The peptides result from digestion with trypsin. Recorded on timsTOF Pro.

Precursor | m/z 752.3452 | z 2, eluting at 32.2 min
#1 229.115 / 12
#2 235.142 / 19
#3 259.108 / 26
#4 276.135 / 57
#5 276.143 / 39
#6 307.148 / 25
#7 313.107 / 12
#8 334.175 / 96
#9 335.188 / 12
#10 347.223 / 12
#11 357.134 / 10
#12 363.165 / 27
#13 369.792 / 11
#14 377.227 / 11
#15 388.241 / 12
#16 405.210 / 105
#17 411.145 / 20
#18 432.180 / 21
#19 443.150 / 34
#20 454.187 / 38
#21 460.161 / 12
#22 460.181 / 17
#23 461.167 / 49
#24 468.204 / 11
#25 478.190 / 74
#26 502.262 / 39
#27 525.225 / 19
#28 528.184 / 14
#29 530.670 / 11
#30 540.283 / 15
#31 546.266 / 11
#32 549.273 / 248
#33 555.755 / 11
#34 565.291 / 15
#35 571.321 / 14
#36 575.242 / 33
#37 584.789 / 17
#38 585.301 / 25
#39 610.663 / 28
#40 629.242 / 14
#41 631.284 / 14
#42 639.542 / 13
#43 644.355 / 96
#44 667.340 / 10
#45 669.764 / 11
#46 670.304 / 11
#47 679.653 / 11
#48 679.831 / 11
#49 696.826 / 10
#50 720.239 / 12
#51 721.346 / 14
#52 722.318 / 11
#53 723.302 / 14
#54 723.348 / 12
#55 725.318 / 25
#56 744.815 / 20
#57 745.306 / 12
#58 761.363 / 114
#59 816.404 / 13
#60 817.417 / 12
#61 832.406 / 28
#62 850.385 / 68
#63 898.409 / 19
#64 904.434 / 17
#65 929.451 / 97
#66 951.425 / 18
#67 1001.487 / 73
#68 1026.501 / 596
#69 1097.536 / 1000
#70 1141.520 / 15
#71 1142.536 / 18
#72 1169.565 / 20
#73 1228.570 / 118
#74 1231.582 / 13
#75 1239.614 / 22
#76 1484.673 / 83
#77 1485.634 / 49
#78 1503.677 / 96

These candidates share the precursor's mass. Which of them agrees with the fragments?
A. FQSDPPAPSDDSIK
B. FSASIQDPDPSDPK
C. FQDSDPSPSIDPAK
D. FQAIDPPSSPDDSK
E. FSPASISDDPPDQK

FQSDPPAPSDDSIK, labeled A. In terms of matched b and y ions, the counts are 11 for A, 0 for B, 4 for C, 2 for D and 0 for E.

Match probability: 0.99
Annotation:
ion	m/z
b2-NH3	259.108
b2	276.135
y3	347.223
b3	363.165
b4-H2O	460.181
b4-NH3	461.167
int. PAPSD	468.204
b4	478.190
b5	575.242
y13-NH3^2	670.304
b7-H2O	725.318
y7	761.363
y8	832.406
y9	929.451
y10	1026.501
y11	1141.520
y12	1228.570
p	1503.677
Probable second peptide in the scan: VYAAPPSGDPAVETK (2+, m/z 751.37): b3 334.175, b4 405.210, b5 502.262, y6 644.355, y8 816.404, y11 1097.536, y13 1239.614